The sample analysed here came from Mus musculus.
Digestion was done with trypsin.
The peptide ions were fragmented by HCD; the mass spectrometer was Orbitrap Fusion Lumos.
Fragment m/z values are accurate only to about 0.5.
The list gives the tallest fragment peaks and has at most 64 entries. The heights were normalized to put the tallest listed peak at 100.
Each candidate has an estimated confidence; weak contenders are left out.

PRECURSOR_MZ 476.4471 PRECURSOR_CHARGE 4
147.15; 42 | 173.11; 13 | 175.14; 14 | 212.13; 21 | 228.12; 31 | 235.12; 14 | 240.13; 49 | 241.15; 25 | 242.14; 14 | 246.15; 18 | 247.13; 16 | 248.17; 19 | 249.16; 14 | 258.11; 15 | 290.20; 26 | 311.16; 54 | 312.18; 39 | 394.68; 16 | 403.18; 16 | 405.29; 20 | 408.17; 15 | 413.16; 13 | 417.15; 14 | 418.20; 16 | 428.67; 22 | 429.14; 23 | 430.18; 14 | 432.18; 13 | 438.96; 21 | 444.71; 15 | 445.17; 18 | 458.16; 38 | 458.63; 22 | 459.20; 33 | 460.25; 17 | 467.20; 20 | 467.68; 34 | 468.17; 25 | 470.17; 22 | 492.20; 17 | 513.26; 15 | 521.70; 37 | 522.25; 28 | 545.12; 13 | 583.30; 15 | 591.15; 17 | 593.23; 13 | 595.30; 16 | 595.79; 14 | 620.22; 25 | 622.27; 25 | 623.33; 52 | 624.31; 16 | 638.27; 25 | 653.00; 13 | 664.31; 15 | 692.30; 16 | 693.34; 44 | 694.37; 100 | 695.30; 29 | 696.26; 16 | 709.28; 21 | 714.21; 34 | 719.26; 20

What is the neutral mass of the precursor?
Applying (m/z − 1.00728) × 4 yields 1901.759 Da.

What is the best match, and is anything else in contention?
DC[Carbamidomethyl]HGEDFSVHVTNDDR
Confidence: 99%
Could also be: nothing close

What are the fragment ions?
- y1+, 175.14
- y2+, 290.20
- y3+, 405.29
- y5+, 620.22
- y6+, 719.26
- y9++, 521.70
- y10++, 595.30
- y11++, 653.00
- b3+, 413.16
- b4+, 470.17
- b6+, 714.21
- a2+, 248.17

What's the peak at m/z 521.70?
The peak at m/z 521.70 comes from y9++, that is, the last 9 residues (SVHVTNDDR), charge 2+.

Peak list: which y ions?
y1, y2, y3, y5, y6, y9, y10 and y11.